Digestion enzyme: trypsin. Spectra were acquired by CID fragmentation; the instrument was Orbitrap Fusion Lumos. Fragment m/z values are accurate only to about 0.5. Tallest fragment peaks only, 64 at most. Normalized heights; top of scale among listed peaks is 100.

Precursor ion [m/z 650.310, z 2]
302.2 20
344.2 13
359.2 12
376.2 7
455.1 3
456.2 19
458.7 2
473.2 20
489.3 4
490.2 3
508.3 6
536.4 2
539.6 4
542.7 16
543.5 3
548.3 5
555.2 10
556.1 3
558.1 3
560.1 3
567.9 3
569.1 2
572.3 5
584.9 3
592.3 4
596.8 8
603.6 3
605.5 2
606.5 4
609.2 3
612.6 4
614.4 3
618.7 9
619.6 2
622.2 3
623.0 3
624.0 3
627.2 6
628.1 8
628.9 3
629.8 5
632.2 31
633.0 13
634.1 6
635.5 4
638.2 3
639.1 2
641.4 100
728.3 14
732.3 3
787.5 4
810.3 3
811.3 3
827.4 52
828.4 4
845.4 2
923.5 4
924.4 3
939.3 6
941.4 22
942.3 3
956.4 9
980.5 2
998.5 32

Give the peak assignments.
302.2 -> y2; 344.2 -> b1; 359.2 -> y3; 456.2 -> y4-NH3; 473.2 -> y4; 555.2 -> y5-NH3; 556.1 -> y5-NH3 M+1; 572.3 -> y5; 641.4 -> prec-H2O²⁺; 728.3 -> b5; 810.3 -> b6-NH3; 827.4 -> b6; 828.4 -> b6 M+1; 923.5 -> b7-H2O; 939.3 -> y9-NH3; 941.4 -> b7; 942.3 -> b7 M+1; 956.4 -> y9; 980.5 -> b8-H2O; 998.5 -> b8

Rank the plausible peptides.
  [+229.1629]-NPDGDVNGPW, probability 99%

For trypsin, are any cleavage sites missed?
No, none.

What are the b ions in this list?
b1, b5, b6, b7 and b8.

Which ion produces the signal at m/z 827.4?
The signal at m/z 827.4 is annotated b6: the first 6 residues (NPDGDV), charge 1+.